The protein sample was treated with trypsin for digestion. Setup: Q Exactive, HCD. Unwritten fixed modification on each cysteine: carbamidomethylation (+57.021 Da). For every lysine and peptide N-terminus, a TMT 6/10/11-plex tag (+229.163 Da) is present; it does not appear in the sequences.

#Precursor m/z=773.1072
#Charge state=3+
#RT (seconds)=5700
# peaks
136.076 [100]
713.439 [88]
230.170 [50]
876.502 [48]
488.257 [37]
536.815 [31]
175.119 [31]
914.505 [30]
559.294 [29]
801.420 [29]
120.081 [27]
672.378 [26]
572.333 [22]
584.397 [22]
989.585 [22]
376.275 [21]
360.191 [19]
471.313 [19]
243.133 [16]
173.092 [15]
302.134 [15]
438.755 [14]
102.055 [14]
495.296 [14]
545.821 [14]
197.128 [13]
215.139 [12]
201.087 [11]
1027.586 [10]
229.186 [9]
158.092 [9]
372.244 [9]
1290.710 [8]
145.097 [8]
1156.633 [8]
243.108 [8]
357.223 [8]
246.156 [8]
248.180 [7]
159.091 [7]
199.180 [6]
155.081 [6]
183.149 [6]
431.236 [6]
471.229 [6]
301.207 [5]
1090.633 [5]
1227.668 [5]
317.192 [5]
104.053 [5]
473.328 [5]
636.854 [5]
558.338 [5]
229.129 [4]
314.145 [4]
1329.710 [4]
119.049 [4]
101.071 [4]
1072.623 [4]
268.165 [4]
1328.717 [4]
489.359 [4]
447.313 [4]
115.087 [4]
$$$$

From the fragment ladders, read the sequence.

Precursor m/z 773.1072 at 3+ works out to 2316.300 Da neutral mass.

y ladder (C-terminus first), start = water + proton (19.018):
y1 175.119: +156.101 = R
y2 246.156: +71.037 = A
y3 317.192: +71.036 = A
y4 431.236: +114.044 = N
y5 488.257: +57.021 = G
y6 559.294: +71.037 = A
y7 672.378: +113.084 = L/I
y8 801.420: +129.042 = E
y9 914.505: +113.085 = L/I
y10 1027.586: +113.081 = L/I
y11 1156.633: +129.047 = E
y12 1227.668: +71.035 = A
y13 1328.717: +101.049 = T
Remainder from the last y ion to MH+: 988.59 = an unresolved gap

We read the b series from the N-terminus, starting from a proton (1.007):
b1 301.207: +300.200 = A with the terminal +229.16
b2 372.244: +71.037 = A
b3 471.313: +99.069 = V
b4 584.397: +113.084 = L/I
b5 713.439: +129.042 = E
b6 876.502: +163.063 = Y
b7 989.585: +113.083 = L/I
b8 1090.633: +101.048 = T
b10 1290.710: +200.077 = tentatively A + E, order unknown

The matched sequence, AAVLEYLTAEILELAGNAAR, has a theoretical mass of 2316.289 Da. Caveat: nothing in these steps tells L from I.

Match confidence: very high
Peak assignments: 136.076 immonium Y, 713.439 b5+, 230.170 tag ion, 876.502 b6+, 488.257 y5+, 175.119 y1+, 914.505 y9+, 559.294 y6+, 801.420 y8+, 672.378 y7+, 584.397 b4+, 989.585 b7+, 471.313 b3+, 243.133 int LE, 173.092 int TA, 302.134 int TAE, 102.055 immonium E, 197.128 int LT-H2O, 215.139 int LT, 201.087 int AE, 1027.586 y10+, 158.092 y1-NH3+, 372.244 b2+, 1290.710 b10+, 145.097 int TA-CO, 1156.633 y11+, 243.108 int AGN, 246.156 y2+, 155.081 int TA-H2O, 431.236 y4+, 471.229 y5-NH3+, 301.207 b1+, 1090.633 b8+, 1227.668 y12+, 317.192 y3+, 229.129 y2-NH3+, 314.145 int AGNA, 1329.710 y13+ isotope, 1072.623 b8-H2O+, 1328.717 y13+